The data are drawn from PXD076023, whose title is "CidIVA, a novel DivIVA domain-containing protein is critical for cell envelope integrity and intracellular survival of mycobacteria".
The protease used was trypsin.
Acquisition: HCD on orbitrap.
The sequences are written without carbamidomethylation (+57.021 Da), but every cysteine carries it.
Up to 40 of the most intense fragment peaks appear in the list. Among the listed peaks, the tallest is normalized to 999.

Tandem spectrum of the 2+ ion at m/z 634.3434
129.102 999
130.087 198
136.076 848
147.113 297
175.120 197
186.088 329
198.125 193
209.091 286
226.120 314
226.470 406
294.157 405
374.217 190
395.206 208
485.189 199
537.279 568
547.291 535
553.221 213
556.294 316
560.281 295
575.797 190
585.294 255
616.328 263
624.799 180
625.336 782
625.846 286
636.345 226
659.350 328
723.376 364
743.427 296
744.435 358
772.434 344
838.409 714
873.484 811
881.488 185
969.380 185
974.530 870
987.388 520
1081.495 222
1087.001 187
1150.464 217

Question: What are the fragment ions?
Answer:
ion	m/z
y1	175.120
y6	560.281
y7	659.350
y8	772.434
y9	873.484
y10	974.530
y11^2	556.294
b3	294.157
b4	395.206
b12^2	547.291
a2	129.102
precursor-H2O^2	625.336

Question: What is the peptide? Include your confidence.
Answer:
- VGHTTLVSGSGPR, probability 99%
Likely interfering peptide: ANNEDSVYAGAR (2+, m/z 633.79): b2 186.088, y4 374.217, y5 537.279, y6 636.345, y7 723.376, y8 838.409, y10 1081.495